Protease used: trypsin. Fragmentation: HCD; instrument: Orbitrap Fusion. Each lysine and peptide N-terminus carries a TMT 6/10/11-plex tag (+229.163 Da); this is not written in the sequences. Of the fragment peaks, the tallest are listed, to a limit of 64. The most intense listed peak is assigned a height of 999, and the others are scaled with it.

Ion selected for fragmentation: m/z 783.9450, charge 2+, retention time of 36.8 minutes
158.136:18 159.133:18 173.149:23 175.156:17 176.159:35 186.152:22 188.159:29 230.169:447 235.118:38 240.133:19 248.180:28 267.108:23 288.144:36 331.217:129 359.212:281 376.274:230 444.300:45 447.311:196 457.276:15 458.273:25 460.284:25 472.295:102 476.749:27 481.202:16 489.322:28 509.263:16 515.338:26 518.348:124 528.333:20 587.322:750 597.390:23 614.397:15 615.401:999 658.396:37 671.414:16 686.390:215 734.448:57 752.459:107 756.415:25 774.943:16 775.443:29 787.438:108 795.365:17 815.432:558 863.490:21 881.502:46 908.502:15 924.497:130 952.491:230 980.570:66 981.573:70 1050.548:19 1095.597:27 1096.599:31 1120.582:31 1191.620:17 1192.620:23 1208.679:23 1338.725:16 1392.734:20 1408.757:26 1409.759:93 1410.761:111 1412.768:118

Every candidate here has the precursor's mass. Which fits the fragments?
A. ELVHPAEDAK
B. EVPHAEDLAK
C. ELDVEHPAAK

Answer: C, ELDVEHPAAK.

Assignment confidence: 0.99
Ions assigned: {"376.274": "y1", "447.311": "y2", "518.348": "y3", "615.401": "y4", "752.459": "y5", "881.502": "y6", "980.570": "y7", "1095.597": "y8", "1208.679": "y9", "359.212": "b1", "472.295": "b2", "587.322": "b3", "686.390": "b4", "815.432": "b5", "952.491": "b6", "476.749": "b6^2", "1120.582": "b8", "1191.620": "b9", "597.390": "y4-H2O", "863.490": "y6-H2O", "331.217": "a1", "444.300": "a2", "658.396": "a4", "787.438": "a5", "924.497": "a6", "774.943": "precursor-H2O^2", "235.118": "internal-HP", "240.133": "internal-PAA", "267.108": "internal-EH", "481.202": "internal-DVEH", "230.169": "cleaved tag", "775.443": "precursor-H2O^2 isotope", "981.573": "y7 isotope", "1096.599": "y8 isotope", "1192.620": "b9 isotope"}